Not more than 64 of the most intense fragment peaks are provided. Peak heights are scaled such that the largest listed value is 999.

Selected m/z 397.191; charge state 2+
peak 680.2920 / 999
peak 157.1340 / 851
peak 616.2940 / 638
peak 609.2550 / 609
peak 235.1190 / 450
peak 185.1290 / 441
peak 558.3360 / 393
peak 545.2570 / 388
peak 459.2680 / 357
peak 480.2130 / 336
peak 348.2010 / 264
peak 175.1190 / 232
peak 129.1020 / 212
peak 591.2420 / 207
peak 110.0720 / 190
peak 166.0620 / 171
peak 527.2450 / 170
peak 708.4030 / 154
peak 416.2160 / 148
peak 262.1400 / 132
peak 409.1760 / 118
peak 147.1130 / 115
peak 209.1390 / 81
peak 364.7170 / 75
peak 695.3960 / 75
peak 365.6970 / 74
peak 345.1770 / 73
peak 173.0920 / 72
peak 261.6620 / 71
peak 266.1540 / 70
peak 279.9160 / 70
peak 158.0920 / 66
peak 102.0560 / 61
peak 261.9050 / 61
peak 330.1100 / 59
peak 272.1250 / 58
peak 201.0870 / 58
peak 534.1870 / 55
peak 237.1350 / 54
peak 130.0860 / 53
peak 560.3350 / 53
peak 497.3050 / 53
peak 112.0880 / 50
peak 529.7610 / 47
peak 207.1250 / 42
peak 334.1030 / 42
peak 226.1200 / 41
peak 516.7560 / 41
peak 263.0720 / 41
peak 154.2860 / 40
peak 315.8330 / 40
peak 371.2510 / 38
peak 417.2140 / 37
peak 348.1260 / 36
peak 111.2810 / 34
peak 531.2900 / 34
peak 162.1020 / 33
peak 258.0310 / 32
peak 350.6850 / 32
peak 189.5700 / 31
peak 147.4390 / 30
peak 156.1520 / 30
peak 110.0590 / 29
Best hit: IAEAM[Oxidation]DK
Confidence: near certain, 99%
Modifications: oxidation on M5 | Molecular formula: C32H56N8O13S | Theoretical neutral mass: 792.3688 Da | Explained intensity: 58% | Bond coverage: 6 of 6 | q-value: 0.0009 | Source protein: Chaperonin GroEL (groEL, P58723) | Residues: 162-168 | Taxon: Burkholderia thailandensis | Observed mass: 792.367 Da | Order not fixed by the main ion series: none
Marked peaks: 102.0560 immonium E, 129.1020 y(1)-H2O, 130.0860 y(1)-NH3, 147.1130 y(1), 157.1340 a(2), 173.0920 internal AE-CO, 185.1290 b(2), 201.0870 internal AE, 262.1400 y(2), 263.0720 internal M[Oxidation]D, 272.1250 internal AEA, 345.1770 y(3)-CH4SO, 409.1760 y(3), 416.2160 y(4)-CH4SO, 480.2130 y(4), 545.2570 y(5)-CH4SO, 591.2420 y(5)-H2O, 609.2550 y(5), 616.2940 y(6)-CH4SO, 680.2920 y(6)

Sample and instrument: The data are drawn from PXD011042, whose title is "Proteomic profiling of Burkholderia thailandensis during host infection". Organisms in this study: Homo sapiens and Burkholderia thailandensis. Sample conditions: extract: total lysate (input); fraction: gel band 9. The peptides come from proteins digested with trypsin. Instrument: Q Exactive.